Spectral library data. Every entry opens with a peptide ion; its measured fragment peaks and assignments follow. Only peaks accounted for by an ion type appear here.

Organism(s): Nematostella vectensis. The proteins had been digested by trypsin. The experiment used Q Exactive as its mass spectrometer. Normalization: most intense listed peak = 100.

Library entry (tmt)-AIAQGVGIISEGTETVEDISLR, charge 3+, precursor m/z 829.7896
1548.767 4 = y14,
1530.751 2 = y14-H2O,
1435.683 16 = y13,
1417.675 6 = y13-H2O,
1348.649 5 = y12,
1330.642 3 = y12-H2O,
1268.730 2 = b11,
1219.611 22 = y11,
1201.601 5 = y11-H2O,
1162.592 6 = y10,
1139.697 3 = b10,
1061.543 8 = y9,
1052.660 9 = b9,
1043.539 2 = y9-H2O,
939.577 38 = b8,
932.499 18 = y8,
911.584 6 = a8,
826.495 100 = b7,
769.473 33 = b6,
741.478 10 = a6,
732.385 14 = y6,
670.405 51 = b5,
613.384 20 = b4,
603.343 11 = y5,
585.389 2 = a4,
488.317 25 = y4,
485.326 11 = b3,
445.191 2 = internal TVED,
414.290 10 = b2,
386.295 2 = a2,
375.233 16 = y3,
358.207 3 = y3-NH3,
344.143 2 = internal VED,
301.206 5 = b1,
288.202 6 = y2,
274.102 4 = internal SEG,
271.175 2 = y2-NH3,
231.097 2 = internal TE,
230.169 7 = intact tag,
217.081 7 = internal SE,
214.118 3 = internal GVG,
213.086 2 = internal TE-H2O,
201.122 9 = internal IS,
199.070 2 = internal SE-H2O,
189.086 3 = internal SE-CO,
183.112 3 = internal IS-H2O,
175.118 21 = y1,
173.128 6 = internal IS-CO,
171.112 2 = internal GI,
157.096 2 = internal GV,
143.117 9 = internal GI-CO,
102.055 5 = imm(E)
Estimated probability: 0.99

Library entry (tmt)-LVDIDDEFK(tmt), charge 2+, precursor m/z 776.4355
1209.614 20 = y8,
1176.596 7 = b8,
1148.598 2 = a8,
1110.542 17 = y7,
1029.526 14 = b7,
1001.525 3 = a7,
995.521 22 = y6,
900.483 25 = b6,
882.435 13 = y5,
785.456 22 = b5,
767.411 27 = y4,
670.430 7 = b4,
652.384 31 = y3,
642.437 2 = a4,
634.374 5 = y3-H2O,
557.347 60 = b3,
523.342 25 = y2,
442.321 21 = b2,
414.326 5 = a2,
376.274 38 = y1,
344.144 2 = internal DID,
343.253 50 = b1,
315.258 25 = a1,
230.169 100 = intact tag,
229.117 3 = internal DI,
201.123 2 = internal DI-CO,
120.080 12 = imm(F),
102.055 4 = imm(E)
Estimated probability: 0.99

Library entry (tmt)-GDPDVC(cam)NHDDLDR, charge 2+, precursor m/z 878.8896
1582.644 8 = b12,
1355.559 61 = y11,
1354.547 16 = b10,
1258.498 2 = y10,
1239.519 8 = b9,
1143.480 22 = y9,
1126.454 2 = y9-NH3,
1124.491 3 = b8,
1044.410 4 = y8,
1027.382 2 = y8-NH3,
987.438 8 = b7,
884.382 4 = y7,
873.393 5 = b6,
867.355 2 = y7-NH3,
791.831 4 = b12++,
770.339 4 = y6,
734.317 2 = b11++,
713.363 6 = b5,
633.281 4 = y5,
620.265 5 = b9++,
614.295 33 = b4,
562.751 2 = b8++,
518.255 28 = y4,
501.228 3 = y4-NH3,
402.217 100 = b2,
290.144 3 = y2,
287.190 8 = b1,
273.118 3 = y2-NH3,
259.195 2 = a1,
230.169 19 = intact tag,
175.118 53 = y1,
158.092 4 = y1-NH3,
112.087 4 = imm(R-NH3),
110.071 6 = imm(H)
Estimated probability: 0.99